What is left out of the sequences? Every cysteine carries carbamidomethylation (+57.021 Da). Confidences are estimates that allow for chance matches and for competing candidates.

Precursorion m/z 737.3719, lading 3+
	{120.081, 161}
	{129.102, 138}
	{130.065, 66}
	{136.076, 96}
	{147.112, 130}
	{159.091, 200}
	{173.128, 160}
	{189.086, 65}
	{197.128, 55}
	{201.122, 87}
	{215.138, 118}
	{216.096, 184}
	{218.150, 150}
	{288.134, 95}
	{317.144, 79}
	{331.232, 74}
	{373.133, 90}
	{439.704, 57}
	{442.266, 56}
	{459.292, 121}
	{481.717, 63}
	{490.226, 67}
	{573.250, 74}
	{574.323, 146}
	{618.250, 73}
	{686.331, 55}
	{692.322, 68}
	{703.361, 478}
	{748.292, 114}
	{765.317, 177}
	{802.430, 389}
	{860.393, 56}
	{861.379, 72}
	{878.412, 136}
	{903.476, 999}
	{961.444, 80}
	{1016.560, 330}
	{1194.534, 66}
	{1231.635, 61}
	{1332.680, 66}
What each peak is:
147.112: y1 +K
218.150: y2 +A
331.232: y3 +I
459.292: y4 +Q
574.323: y5 +D
703.361: y6 +E
802.430: y7 +V
903.476: y8 +T
1016.560: y9 +I
288.134: b2 +WT
618.250: b5 +TDN
765.317: b6 +F
878.412: b7 +L
1194.534: b10 +TSQ
129.102: y1-H2O
201.122: y2-NH3
442.266: y4-NH3
686.331: y6-NH3
748.292: b6-NH3
860.393: b7-H2O
861.379: b7-NH3
961.444: b8-H2O
189.086: internal TS
197.128: internal LT-H2O
215.138: internal LT
216.096: internal SQ
317.144: internal TSQ
373.133: internal EDQ
490.226: internal DNFL
120.081: imm F
159.091: imm W
Possible identities:
1) WTTDNFLTSQITVEDQIAK, 99%
Modified residues: none
Chemical formula: C98H152N24O34
Calculated monoisotopic mass: 2209.0903 Da
Mass error: +1.6 ppm
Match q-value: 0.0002
From protein: Voltage-dependent anion-selective channel protein 2 (VDAC2, A0A2B4RHR9)
Residues: 92-110
Species: Stylophora pistillata
Measured neutral mass: 2209.094 Da
Order not fixed by the main ion series: W1-T2, T3-N5, T8-Q10

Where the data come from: Species: Stylophora pistillata. The study asks how two pocilloporid corals, Stylophora pistillata and Pocillopora damicornis, adjust their proteomes to ocean acidification. Colonies were kept for about two months in seawater at control (~480 ppm), moderate (~940 ppm) or high (~2800 ppm) pCO2, and whole-body tissue was analysed by label-free quantitative proteomics with three or more replicates per species and treatment. The peptides result from digestion with trypsin. Fragmentation mode: HCD.